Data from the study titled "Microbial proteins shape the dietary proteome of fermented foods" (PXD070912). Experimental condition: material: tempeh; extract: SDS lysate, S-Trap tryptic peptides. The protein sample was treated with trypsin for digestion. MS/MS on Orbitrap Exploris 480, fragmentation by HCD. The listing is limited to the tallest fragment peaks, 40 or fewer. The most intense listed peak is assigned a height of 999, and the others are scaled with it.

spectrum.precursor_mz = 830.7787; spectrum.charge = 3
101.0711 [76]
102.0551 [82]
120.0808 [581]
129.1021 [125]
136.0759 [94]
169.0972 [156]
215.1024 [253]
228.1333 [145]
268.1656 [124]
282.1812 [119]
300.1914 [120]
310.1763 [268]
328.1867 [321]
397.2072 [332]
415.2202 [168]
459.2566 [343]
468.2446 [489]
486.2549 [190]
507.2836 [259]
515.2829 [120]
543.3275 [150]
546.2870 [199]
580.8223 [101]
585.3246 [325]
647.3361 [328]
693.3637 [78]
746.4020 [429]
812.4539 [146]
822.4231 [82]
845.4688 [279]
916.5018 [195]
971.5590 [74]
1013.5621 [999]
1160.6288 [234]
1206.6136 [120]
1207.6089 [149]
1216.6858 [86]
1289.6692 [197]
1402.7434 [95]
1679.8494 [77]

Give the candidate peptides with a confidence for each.
#1 [Acetyl]-ATISAVQVEFLEFPAVVTSPASGK: high, 99%

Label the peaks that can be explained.
- y5, 459.2566
- y6, 546.2870
- y7, 647.3361
- y8, 746.4020
- y9, 845.4688
- y10, 916.5018
- y11, 1013.5621
- y11 2+, 507.2836
- y12, 1160.6288
- y12 2+, 580.8223
- y13, 1289.6692
- y14, 1402.7434
- b2, 215.1024
- b3, 328.1867
- b4, 415.2202
- b5, 486.2549
- b6, 585.3246
- b8, 812.4539
- y1-H2O, 129.1021
- y14-NH3 2+, 693.3637
- b3-H2O, 310.1763
- b4-H2O, 397.2072
- b5-H2O, 468.2446
- a3, 300.1914
- internal PA, 169.0972
- internal VQ, 228.1333
- internal PAV, 268.1656
- Imm-Q, 101.0711
- Imm-E, 102.0551
- Imm-F, 120.0808

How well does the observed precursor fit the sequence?
The theoretical value, m/z 830.7757, yields a relative error of +3.6 ppm.

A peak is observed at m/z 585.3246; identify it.
m/z 585.3246 = b6; the first 6 residues (ATISAV), charge 1+.